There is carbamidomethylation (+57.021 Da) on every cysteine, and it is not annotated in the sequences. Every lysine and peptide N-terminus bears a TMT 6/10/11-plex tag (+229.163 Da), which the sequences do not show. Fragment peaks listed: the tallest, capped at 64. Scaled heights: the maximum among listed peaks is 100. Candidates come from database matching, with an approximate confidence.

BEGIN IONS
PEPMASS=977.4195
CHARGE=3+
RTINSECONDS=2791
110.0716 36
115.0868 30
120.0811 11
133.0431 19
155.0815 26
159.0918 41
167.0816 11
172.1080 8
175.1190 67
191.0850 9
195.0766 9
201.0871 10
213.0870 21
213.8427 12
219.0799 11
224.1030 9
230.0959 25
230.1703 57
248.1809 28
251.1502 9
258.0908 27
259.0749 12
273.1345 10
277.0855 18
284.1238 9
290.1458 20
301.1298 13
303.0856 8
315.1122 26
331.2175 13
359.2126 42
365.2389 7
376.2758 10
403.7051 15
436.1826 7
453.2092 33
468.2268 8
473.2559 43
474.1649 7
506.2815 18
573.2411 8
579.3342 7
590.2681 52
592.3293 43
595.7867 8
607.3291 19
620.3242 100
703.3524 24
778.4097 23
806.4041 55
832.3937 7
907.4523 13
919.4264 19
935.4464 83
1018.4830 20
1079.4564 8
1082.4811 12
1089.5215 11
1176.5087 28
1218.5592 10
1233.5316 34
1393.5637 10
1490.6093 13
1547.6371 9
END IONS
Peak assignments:
* 175.1190 = y1 +R
* 290.1458 = y2 +D
* 453.2092 = y3 +Y
* 590.2681 = y4 +H
* 703.3524 = y5 +I
* 832.3937 = y6 +E
* 919.4264 = y7 +S
* 1079.4564 = y8 +C
* 1176.5087 = y9 +P
* 1233.5316 = y10 +G
* 1393.5637 = y11 +C
* 1490.6093 = y12 +P
* 1547.6371 = y13 +G
* 359.2126 = b1 +E
* 473.2559 = b2 +N
* 620.3242 = b3 +F
* 806.4041 = b4 +W
* 935.4464 = b5 +E
* 1082.4811 = b6 +M(ox)
* 436.1826 = y3-NH3
* 573.2411 = y4-NH3
* 1018.4830 = b6-CH4SO
* 1089.5215 = b7-CH4SO
* 1218.5592 = b8-CH4SO
* 331.2175 = a1
* 592.3293 = a3
* 778.4097 = a4
* 907.4523 = a5
* 155.0815 = internal GP
* 191.0850 = internal M(ox)A-CO
* 201.0871 = internal AE
* 219.0799 = internal M(ox)A
* 230.0959 = internal PC-CO
* 251.1502 = internal IH
* 258.0908 = internal PC
* 259.0749 = internal EM(ox)-H2O
* 273.1345 = internal HY-CO
* 277.0855 = internal EM(ox)
* 301.1298 = internal HY
* 315.1122 = internal GPC
* 474.1649 = internal PCSE
* 110.0716 = H immonium
* 120.0811 = F immonium
* 133.0431 = C(cam) immonium
* 159.0918 = W immonium
* 230.1703 = cleaved tag
ID: ENFWEM(ox)AETGPCGPCSEIHYDR (99%)
Mods: oxidation on M6; Chemical formula: C122[13C]4H181N32[15N]O42S3; Intensity explained: 83%; Bonds covered: 19 of 21; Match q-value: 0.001; From protein: Alanine--tRNA ligase (PF3D7_1367700, Q8ID31); Measured neutral mass: 2929.237 Da; Order not fixed by the main ion series: A7-T9

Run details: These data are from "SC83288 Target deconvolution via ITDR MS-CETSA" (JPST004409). Organism: Plasmodium falciparum. The sample: run type: fraction series; material: live cells; treatment: SC83288 dose series and vehicle (DMSO); thermal challenge temperature: 37 °C; TMT channels: 10-point SC83288 concentration range and DMSO; fraction: 8. The digest was prepared with trypsin. Setup: Q Exactive, HCD.